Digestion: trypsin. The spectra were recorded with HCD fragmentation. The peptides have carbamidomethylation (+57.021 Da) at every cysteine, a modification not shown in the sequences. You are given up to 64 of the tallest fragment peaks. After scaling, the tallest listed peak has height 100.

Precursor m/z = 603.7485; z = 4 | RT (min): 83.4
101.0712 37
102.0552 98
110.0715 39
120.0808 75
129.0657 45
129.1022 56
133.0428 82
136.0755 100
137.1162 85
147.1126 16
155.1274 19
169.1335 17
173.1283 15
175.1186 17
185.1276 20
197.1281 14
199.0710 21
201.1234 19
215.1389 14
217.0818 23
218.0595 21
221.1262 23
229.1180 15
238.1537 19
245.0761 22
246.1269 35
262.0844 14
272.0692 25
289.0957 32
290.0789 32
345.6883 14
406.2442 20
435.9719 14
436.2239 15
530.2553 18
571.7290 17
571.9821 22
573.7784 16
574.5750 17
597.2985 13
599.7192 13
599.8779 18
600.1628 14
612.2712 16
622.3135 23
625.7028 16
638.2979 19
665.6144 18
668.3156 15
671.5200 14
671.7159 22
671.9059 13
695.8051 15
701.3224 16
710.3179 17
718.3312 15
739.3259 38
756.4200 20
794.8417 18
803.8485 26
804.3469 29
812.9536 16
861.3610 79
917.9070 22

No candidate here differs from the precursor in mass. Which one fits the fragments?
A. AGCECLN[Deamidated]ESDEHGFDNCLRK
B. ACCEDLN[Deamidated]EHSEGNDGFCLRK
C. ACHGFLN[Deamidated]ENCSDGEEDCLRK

Option A: AGCECLN[Deamidated]ESDEHGFDNCLRK.

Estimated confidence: confident, 99%
Fragment annotation:
a2 101.0712
imm E 102.0552
imm H 110.0715
imm F 120.0808
b2 129.0657
y1-H2O 129.1022
imm C(cam) 133.0428
y1 147.1126
b3 289.0957
y5²⁺ 345.6883
y18⁴⁺ 571.7290
y18⁴⁺ 13C 571.9821
y9²⁺ 573.7784
y14³⁺ 574.5750
y15³⁺ 612.2712
y10²⁺ 638.2979
y16³⁺ 665.6144
y11²⁺ 695.8051
y12²⁺ 739.3259
y13-H2O²⁺ 794.8417
y13²⁺ 803.8485
y13²⁺ 13C 804.3469
y14²⁺ 861.3610
y15²⁺ 917.9070